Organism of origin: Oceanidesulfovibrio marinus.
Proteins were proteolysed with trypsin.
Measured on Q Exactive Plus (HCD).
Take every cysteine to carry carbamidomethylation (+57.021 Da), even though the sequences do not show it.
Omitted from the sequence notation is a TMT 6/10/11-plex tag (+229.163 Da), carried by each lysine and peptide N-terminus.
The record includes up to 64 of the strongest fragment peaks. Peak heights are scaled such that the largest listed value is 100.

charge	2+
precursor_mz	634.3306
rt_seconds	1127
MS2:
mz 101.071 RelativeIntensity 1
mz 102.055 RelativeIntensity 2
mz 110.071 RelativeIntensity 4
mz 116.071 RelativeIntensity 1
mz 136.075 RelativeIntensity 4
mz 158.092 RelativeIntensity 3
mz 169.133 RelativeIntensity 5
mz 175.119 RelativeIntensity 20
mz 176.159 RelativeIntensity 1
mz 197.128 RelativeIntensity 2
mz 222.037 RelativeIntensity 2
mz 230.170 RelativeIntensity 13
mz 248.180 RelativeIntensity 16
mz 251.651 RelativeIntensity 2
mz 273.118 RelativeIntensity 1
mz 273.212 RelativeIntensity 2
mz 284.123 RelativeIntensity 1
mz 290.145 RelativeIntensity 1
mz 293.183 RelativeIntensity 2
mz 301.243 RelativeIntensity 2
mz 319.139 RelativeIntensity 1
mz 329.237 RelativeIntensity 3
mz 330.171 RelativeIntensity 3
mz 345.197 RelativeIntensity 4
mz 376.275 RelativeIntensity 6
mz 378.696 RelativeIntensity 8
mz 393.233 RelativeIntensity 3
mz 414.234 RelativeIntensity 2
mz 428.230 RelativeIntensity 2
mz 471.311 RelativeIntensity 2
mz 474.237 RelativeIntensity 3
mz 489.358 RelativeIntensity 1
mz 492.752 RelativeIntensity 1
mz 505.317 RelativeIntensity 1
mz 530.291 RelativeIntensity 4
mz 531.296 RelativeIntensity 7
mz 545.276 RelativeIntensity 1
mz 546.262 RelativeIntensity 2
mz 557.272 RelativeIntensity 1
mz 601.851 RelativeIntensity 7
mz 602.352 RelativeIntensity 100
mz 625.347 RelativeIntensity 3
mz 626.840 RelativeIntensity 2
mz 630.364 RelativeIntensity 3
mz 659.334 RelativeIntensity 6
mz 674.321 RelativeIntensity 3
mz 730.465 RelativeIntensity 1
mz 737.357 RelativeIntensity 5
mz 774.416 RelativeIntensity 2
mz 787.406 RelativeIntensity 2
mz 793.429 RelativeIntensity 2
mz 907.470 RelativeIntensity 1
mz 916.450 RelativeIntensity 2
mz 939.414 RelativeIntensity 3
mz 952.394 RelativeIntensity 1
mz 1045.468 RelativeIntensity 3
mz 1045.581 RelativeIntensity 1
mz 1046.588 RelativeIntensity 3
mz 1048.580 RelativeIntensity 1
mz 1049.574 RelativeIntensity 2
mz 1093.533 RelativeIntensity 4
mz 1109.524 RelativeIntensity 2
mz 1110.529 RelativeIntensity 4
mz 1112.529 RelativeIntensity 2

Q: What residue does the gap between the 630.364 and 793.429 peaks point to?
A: The interval measures 163.065 and matches tyrosine (Y), residue mass 163.063.

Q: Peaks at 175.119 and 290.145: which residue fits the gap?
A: A residue mass of 115.027, that of aspartate (D), matches the observed gap of 115.026.

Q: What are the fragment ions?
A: 175.119: y1; 290.145: y2; 737.357: y6; 939.414: y8; 329.237: b1; 531.296: b3; 630.364: b4; 793.429: b5; 907.470: b6; 1093.533: b8; 158.092: y1-NH3; 273.118: y2-NH3; 301.243: a1; 136.075: Y immonium; 230.170: tag ion

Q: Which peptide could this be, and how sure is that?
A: VSDVYNADR [99%]

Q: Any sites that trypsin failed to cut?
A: No missed cleavages.